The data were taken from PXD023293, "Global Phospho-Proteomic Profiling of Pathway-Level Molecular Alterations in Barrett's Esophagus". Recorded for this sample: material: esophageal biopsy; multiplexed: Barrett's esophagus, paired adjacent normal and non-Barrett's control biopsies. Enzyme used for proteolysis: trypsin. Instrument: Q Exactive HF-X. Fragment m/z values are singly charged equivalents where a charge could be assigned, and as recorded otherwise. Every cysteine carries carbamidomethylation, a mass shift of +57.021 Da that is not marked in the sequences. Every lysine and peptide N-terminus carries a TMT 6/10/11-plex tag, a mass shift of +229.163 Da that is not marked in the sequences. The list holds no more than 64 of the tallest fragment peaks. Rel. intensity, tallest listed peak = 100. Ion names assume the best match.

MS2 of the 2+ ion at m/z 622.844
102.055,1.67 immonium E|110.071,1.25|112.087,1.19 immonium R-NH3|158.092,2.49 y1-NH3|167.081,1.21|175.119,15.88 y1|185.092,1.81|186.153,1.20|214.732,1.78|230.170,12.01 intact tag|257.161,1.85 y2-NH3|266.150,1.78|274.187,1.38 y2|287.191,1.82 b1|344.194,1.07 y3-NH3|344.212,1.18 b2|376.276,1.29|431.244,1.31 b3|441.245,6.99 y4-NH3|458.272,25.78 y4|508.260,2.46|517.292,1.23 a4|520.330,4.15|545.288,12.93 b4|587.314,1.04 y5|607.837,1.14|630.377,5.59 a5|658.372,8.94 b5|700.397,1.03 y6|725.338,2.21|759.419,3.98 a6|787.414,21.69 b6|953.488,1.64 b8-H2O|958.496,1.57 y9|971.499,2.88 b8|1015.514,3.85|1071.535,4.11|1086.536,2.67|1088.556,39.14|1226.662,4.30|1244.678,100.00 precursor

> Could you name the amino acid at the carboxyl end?
Arginine, i.e. R.

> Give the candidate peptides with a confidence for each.
GGSNIEPSVR 99%

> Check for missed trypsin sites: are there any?
There are none.

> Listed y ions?
y1, y2, y4, y5, y6 and y9.

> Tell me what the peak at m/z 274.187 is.
Peak at m/z 274.187, assigned y2: the last 2 residues (VR), charge 1+.

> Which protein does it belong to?
Dystrophin (DMD, P11532), residues 3255 to 3264; number of other genes with the same peptide: 1.